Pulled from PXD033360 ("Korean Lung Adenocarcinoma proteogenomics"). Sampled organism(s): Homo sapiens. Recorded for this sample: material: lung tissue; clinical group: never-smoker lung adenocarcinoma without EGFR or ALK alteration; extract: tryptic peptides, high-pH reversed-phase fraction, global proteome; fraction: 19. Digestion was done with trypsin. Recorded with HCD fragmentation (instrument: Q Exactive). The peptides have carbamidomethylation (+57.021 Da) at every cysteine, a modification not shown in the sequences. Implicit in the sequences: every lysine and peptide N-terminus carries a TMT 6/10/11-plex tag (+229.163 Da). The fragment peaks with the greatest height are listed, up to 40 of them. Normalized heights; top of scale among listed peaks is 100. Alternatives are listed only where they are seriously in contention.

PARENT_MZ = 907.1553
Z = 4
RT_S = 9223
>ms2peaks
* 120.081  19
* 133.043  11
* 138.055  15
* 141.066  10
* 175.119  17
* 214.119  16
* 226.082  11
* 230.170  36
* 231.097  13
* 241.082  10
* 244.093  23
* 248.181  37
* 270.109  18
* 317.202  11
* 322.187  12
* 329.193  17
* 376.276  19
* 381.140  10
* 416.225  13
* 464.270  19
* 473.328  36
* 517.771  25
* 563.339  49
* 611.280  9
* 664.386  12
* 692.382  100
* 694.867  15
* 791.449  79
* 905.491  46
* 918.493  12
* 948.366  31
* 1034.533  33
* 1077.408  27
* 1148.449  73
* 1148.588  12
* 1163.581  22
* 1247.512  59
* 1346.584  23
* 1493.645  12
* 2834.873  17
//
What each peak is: [(175.12, "y1 +R"), (329.19, "y3 +GP"), (416.23, "y4 +S"), (317.20, "b1 +S"), (464.27, "b2 +F"), (563.34, "b3 +V"), (692.38, "b4 +E"), (791.45, "b5 +V"), (905.49, "b6 +N"), (1034.53, "b7 +E"), (1163.58, "b8 +E"), (948.37, "y8-64"), (1077.41, "y9-64"), (1148.45, "y10-64"), (1247.51, "y11-64"), (1346.58, "y12-64"), (1493.65, "y13-64"), (664.39, "a4"), (214.12, "int(VN)"), (226.08, "int(NE-18)"), (231.10, "int(TE)"), (244.09, "int(NE)"), (120.08, "imm(F)"), (133.04, "imm(C(cam))"), (230.17, "cleaved tag")]
Candidate sequences:
#1 SFVEVNEEGTEAAAASSCFVVAECCM[+15.9949]ESGPR - highly likely
Molecular formula: C146[13C]4H234N39[15N]O56S4 | Error: +6.6 ppm | Intensity explained: 75% | Bond coverage: 11 of 30 | Residues whose order the peaks leave open: G9-E27, G29-P30